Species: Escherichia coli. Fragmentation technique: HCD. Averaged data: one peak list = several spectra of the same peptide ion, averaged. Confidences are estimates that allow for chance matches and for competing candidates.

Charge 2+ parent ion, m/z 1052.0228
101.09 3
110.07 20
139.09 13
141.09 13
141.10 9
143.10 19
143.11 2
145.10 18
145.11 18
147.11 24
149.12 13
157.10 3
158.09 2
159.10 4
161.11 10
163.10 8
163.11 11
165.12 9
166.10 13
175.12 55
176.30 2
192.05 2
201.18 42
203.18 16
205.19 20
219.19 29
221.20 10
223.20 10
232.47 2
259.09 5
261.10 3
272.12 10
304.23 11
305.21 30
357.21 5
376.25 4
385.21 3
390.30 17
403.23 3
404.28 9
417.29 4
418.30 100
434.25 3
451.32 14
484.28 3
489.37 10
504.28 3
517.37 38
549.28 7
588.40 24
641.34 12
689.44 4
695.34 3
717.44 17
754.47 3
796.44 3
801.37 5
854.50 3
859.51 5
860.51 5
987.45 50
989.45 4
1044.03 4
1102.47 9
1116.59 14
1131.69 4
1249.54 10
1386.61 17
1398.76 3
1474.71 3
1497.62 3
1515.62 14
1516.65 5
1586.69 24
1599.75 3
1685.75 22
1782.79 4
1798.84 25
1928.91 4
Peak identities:
* 175.12 = y1
* 403.23 = y3
* 504.28 = y4
* 641.34 = y5
* 801.37 = y6
* 987.45 = y7
* 1102.47 = y8
* 1249.54 = y9
* 1386.61 = y10
* 1515.62 = y11
* 1586.69 = y12
* 1685.75 = y13
* 418.30 = b1
* 517.37 = b2
* 588.40 = b3
* 717.44 = b4
* 854.50 = b5
* 1116.59 = b7
* 1599.75 = b10
* 1928.91 = b13
* 158.09 = y1-17
* 385.21 = y3-18
* 1497.62 = y11-18
* 390.30 = a1
* 489.37 = a2
* 689.44 = a4
* 110.07 = imm. H
* 305.21 = cleaved tag
Possible peptides: {"(+304.21)-LVAEHFDWC(+57.02)HTIDR": "near certain"}
Mods: an iTRAQ 8-plex tag on the N-terminus and carbamidomethylation on C9 | Elemental formula: C87[13C]7H139N26[15N]O26S | Matched intensity: 52% | Cleavages seen: 12 of 13 | Protein: Pyridoxal phosphate homeostasis protein (yggS, P67080) | Species: Escherichia coli | Order taken from the database: I12-D13